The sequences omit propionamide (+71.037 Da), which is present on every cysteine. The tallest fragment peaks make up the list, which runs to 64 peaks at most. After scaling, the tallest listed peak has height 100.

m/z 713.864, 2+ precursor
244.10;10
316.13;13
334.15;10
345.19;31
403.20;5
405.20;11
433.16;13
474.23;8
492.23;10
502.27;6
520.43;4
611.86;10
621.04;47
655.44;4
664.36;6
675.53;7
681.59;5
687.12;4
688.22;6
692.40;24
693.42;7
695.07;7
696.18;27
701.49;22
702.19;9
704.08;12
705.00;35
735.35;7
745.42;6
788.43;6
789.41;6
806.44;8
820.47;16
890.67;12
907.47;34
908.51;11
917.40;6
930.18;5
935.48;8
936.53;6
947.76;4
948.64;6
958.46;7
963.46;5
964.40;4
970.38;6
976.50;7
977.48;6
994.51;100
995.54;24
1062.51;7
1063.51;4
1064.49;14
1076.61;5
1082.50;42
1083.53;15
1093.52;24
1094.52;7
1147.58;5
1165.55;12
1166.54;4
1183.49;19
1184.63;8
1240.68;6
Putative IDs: {"VSFVSSQAEFTPK": "high"}
PTMs: none
Formula: C65H99N15O21
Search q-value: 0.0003
Neutral mass: 1425.713 Da
Marked peaks: 244.10 y2 | 316.13 b3-H2O | 334.15 b3 | 345.19 y3 | 405.20 a4 | 433.16 b4 | 474.23 y4-H2O | 492.23 y4 | 502.27 b5-H2O | 611.86 y11-H2O++ | 621.04 y11++ | 664.36 y12++ | 692.40 y6 | 693.42 y6 isotope | 705.00 p-H2O++ | 735.35 b7 | 788.43 b8-H2O | 789.41 b8-NH3 | 806.44 b8 | 820.47 y7 | 907.47 y8 | 908.51 y8 isotope | 917.40 b9-H2O | 935.48 b9 | 936.53 b9 isotope | 976.50 y9-H2O | 994.51 y9 | 995.54 y9 isotope | 1064.49 b10-H2O | 1082.50 b10 | 1083.53 b10 isotope | 1093.52 y10 | 1094.52 y10 isotope | 1165.55 b11-H2O | 1183.49 b11 | 1184.63 b11 isotope | 1240.68 y11

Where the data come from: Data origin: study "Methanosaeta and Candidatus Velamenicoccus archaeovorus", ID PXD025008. Sample conditions: run type: fraction series; organism: Methanosaeta and Candidatus Velamenicoccus archaeovorus (enrichment culture); material: cells; medium: methanogenic medium with limonene as carbon source; extract: 10 000 S pellet (10kS cells); fraction: gel slice 10. Proteins were proteolysed with trypsin. Precursors were fragmented using CID; instrument: LTQ Orbitrap Velos. Fragments were measured at unit resolution, so match them within 0.5 m/z.